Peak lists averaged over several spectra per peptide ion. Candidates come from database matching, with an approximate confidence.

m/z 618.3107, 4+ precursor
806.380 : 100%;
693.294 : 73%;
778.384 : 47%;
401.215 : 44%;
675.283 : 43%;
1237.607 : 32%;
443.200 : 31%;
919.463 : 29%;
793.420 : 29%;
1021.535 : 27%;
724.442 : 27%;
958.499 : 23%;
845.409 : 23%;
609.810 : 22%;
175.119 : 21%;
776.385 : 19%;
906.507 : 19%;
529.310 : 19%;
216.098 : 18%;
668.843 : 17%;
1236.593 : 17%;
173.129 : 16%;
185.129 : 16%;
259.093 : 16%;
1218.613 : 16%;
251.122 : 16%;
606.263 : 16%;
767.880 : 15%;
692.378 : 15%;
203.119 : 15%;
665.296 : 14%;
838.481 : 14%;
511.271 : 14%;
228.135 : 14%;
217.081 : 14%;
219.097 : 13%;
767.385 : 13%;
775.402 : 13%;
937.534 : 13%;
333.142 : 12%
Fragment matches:
y1: 175.12
y3: 401.22
y4: 529.31
y5: 692.38
y6: 793.42
y7: 906.51
y8: 1021.54
y8 2+: 511.27
y10: 1237.61
y11 2+: 668.84
y13 2+: 776.39
b4: 443.20
b5: 606.26
b6: 693.29
b7: 806.38
b8: 919.46
y6-H2O: 775.40
y13-H2O 2+: 767.39
y13-NH3 2+: 767.88
b6-H2O: 675.28
a6: 665.30
a7: 778.38
int NT: 216.10
int SE: 217.08
int LN: 228.14
Sequence: RGNDYSILNTVSEN[+0.9840]LTYKPER
Confidence: 0.99
Modified residues: deamidation on N14 | Molecular formula: C106H168N30O38 | Share of listed intensity explained: 73% | Source protein: Argininosuccinate synthase (argG, P0A6E4) | Organism: Escherichia coli

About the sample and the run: The analysed material came from Escherichia coli. For these spectra the fragmentation method was HCD.